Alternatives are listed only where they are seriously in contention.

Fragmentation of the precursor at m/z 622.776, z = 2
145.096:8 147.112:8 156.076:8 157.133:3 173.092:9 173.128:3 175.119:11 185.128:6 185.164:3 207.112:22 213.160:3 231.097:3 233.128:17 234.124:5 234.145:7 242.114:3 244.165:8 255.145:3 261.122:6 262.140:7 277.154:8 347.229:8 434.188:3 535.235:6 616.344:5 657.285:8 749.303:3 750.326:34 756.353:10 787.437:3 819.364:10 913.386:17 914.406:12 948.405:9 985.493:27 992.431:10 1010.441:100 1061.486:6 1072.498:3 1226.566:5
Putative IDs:
1. AYPYSQTGDDK, 0.99
PTMs: none | Molecular formula: C54H77N13O21 | Monoisotopic mass: 1243.5357 Da | Intensity explained: 54% | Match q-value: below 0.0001 | From protein: CCAAT/enhancer-binding protein zeta (CEBPZ, Q03701) | Residues: 493-503 | Order not shown by the fragments: A1-Y2, S5-Q6, G8-D9
Peak annotations: y(1) at 147.112 | y(2) at 262.140 | y(4) at 434.188 | y(5) at 535.235 | y(7) at 750.326 | y(8) at 913.386 | y(9) at 1010.441 | y(9)-H2O at 992.431 | a(2) at 207.112 | int. YP-CO at 233.128 | int. YP at 261.122

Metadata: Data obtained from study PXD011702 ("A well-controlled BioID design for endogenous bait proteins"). The biological material was derived from Homo sapiens. Sample details: strain: HCT116; material: cells; treatment: doxorubicin and biotin; dose: doxorubicin 1 µM; biotin 50 µM; time: 24 h; medium: McCoy's 5A with dialyzed FBS; extract: streptavidin enrichment of biotinylated proteins. Protein cleavage by trypsin. For these measurements the instrument was Q Exactive. Multiply charged fragments may be listed at their singly charged m/z, since the data were charge-deconvoluted.